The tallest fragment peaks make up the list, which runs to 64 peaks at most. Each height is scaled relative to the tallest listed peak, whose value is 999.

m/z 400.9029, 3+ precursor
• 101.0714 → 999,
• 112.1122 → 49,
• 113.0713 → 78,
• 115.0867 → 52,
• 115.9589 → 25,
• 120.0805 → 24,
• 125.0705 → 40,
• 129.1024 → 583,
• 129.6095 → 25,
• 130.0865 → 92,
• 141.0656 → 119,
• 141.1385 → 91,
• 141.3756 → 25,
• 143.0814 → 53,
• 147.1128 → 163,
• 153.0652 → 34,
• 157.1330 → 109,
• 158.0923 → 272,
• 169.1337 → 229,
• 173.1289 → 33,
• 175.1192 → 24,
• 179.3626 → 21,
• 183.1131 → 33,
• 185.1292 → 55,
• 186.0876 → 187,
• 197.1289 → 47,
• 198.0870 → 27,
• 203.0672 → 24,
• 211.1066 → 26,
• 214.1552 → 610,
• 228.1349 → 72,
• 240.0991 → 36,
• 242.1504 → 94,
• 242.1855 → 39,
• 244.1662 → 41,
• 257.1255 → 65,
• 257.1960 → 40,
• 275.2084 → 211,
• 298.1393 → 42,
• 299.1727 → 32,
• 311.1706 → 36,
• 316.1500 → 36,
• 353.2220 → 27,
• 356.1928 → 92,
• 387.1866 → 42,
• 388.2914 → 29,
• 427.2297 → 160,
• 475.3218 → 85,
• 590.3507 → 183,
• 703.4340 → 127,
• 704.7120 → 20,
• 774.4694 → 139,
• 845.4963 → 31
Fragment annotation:
147.1128,y1 +K
275.2084,y2 +K
388.2914,y3 +I
475.3218,y4 +S
590.3507,y5 +D
703.4340,y6 +L
774.4694,y7 +A
242.1504,b2 +(+57.02)-AL
356.1928,b3 +N
427.2297,b4 +A
129.1024,y1-H2O
130.0865,y1-NH3
257.1960,y2-H2O
101.0714,a1
214.1552,a2
115.0867,AA-CO internal
143.0814,AA internal
157.1330,AL-CO internal
158.0923,NA-CO internal
185.1292,AL internal
186.0876,NA internal
203.0672,DS internal
228.1349,LN internal
242.1855,IK internal
257.1255,NAA internal
298.1393,LDS-H2O internal
299.1727,LNA internal
316.1500,LDS internal
387.1866,ALDS internal
Rank 1: (+57.02)-ALNAALDSIKK, probability 70%
Precursor neutral mass: 1199.687 Da

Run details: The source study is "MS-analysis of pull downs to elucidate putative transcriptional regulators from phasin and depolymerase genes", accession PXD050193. Derived from Cupriavidus necator H16. Recorded for this sample: strain: Re2058/pCB113 (derived from H16); material: promoter pull-down eluate from crude protein extract; medium: mineral salts medium with canola oil and urea; treatment: promoter DNA pull-down. Protein cleavage by trypsin. These spectra were measured on Q Exactive HF. The software merged each recognised isotope cluster into one peak at charge 1.